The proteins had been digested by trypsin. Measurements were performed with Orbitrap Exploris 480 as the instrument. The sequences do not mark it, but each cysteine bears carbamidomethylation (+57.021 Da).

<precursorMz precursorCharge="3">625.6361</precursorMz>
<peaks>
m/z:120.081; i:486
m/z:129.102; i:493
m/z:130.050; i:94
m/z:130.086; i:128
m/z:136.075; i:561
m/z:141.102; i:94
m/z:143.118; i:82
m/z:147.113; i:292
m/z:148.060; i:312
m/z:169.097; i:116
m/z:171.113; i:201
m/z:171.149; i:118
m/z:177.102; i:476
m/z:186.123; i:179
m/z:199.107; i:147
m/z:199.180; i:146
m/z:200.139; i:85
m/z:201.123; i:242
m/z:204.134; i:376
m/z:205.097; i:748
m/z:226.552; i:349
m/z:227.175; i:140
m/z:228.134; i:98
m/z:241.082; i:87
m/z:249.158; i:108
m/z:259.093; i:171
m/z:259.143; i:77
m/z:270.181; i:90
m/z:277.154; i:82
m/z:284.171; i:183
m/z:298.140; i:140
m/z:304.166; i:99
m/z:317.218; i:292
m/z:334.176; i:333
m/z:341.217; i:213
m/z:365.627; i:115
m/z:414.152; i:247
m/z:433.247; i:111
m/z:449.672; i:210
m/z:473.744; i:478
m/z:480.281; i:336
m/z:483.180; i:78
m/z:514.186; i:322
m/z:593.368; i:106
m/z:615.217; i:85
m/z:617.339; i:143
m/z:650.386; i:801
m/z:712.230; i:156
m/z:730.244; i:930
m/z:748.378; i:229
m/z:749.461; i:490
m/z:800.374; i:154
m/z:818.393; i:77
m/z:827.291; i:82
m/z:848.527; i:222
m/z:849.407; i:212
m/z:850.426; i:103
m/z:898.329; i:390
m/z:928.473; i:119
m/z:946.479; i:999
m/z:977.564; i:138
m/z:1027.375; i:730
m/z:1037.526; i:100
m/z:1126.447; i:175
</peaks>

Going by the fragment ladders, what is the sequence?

The precursor at m/z 625.6361 with charge 3+ has a neutral mass of 1873.886 Da.

y ladder, starting at 19.018 for water plus a proton, read from the C-terminus:
y1 147.113: +128.095 = K
y2 204.134: +57.021 = G
y3 317.218: +113.084 = L/I
y4 480.281: +163.063 = Y
y5 593.368: +113.087 = L/I
y6 650.386: +57.018 = G
y7 749.461: +99.075 = V
y8 848.527: +99.066 = V
y9 977.564: +129.037 = E
From the last y ion to the whole peptide (MH+): 897.33 = a stretch that the mass alone does not identify

b series read N-terminus first; origin at a proton (1.007):
b? 615.217: +614.210 = a stretch that the mass alone does not identify
b? 730.244: +115.027 = D
b? 827.291: +97.047 = P
b? 898.329: +71.038 = A
b? 1027.375: +129.046 = E
b? 1126.447: +99.072 = V

That gives <gap 614.210>DPAEVVGLYLGK; these steps do not settle the rest. I and L are not distinguished.

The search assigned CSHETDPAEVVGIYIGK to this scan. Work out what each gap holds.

614.210 = C[+57.0215]SHET (calculated 614.212)
Peptide mass: 1873.888 Da (calculated).

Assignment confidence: 99%
Fragment assignments: y1-H2O 129.102, y1-NH3 130.086, imm Y 136.075, int PA-CO 141.102, int GI-CO 143.118, y1 147.113, int PA 169.097, int GI 171.113, y2-H2O 186.123, y2 204.134, int IY-CO 249.158, int VGI 270.181, int IY 277.154, int PAE 298.140, y3 317.218, int GIY 334.176, b6²⁺ 365.627, b7²⁺ 414.152, int VGIY 433.247, b8²⁺ 449.672, y4 480.281, int HETD 483.180, b9²⁺ 514.186, y5 593.368, b5 615.217, y6 650.386, b6-H2O 712.230, b6 730.244, y7 749.461, b7 827.291, y8 848.527, b8 898.329, y9 977.564, b9 1027.375, b10 1126.447